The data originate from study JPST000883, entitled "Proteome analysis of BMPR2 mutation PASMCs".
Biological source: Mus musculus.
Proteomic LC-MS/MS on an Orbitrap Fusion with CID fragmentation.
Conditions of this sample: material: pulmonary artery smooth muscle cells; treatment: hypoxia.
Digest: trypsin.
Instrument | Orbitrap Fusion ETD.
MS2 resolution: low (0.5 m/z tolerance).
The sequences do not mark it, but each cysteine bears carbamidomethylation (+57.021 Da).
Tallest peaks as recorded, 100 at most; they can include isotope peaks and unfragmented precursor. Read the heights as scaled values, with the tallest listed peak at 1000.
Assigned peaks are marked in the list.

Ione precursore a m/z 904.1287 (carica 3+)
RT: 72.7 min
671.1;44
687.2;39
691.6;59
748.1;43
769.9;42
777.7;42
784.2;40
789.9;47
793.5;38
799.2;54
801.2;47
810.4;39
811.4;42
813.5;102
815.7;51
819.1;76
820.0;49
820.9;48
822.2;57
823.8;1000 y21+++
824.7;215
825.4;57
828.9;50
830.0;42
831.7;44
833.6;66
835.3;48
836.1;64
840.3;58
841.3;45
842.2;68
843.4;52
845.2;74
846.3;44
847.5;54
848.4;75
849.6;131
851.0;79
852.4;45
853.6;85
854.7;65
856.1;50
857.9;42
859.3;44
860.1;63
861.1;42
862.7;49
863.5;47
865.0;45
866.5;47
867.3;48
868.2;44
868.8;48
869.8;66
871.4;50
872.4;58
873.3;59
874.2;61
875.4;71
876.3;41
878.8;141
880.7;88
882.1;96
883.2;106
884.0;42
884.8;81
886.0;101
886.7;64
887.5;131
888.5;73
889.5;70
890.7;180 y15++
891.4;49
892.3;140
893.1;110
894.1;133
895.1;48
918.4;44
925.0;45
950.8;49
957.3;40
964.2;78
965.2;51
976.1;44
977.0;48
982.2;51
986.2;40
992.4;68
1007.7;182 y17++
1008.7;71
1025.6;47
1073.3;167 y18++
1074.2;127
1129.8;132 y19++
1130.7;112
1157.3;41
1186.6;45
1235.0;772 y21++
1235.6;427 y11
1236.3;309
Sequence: NGAPIIMSFPHFYQADEKFVSAIK - good
Modifications: none | Elemental formula: C127H188N30O34S | Mass error: +0.7 ppm | Explained intensity: 32% | Bonds covered: 6 of 23 | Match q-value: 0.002 | Protein match: Lysosome membrane protein 2 (Scarb2, O35114) | Protein positions: 331-354 | Neutral mass: 2709.364 Da